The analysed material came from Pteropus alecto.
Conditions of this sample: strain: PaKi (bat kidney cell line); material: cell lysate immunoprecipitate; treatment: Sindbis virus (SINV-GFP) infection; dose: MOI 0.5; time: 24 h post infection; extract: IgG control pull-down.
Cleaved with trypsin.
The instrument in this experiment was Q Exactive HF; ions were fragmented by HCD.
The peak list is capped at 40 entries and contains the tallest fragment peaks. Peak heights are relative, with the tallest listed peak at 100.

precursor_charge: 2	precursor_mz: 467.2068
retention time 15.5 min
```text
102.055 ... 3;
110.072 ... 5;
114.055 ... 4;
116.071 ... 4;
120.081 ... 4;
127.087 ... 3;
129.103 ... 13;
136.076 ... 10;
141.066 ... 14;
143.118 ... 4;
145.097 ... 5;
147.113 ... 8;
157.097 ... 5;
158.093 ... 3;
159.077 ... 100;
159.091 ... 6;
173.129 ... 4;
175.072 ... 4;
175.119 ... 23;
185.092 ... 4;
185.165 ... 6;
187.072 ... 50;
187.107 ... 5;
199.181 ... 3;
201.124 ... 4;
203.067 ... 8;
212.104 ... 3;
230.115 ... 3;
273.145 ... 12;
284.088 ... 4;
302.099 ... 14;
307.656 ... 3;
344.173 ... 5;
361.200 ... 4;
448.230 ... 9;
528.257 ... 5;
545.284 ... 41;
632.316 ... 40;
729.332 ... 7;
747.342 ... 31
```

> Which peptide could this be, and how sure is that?
DADSPSWR (0.99)

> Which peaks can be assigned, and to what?
157.097 (SP-CO internal) | 158.093 (y1-NH3) | 159.077 (a2) | 159.091 (imm(W)) | 175.072 (DS-CO internal) | 175.119 (y1) | 185.092 (SP internal) | 187.072 (b2) | 203.067 (DS internal) | 273.145 (y4^2+) | 284.088 (b3-H2O) | 302.099 (b3) | 307.656 (y5-H2O^2+) | 344.173 (y2-NH3) | 361.200 (y2) | 448.230 (y3) | 528.257 (y4-NH3) | 545.284 (y4) | 632.316 (y5) | 729.332 (y6-H2O) | 747.342 (y6)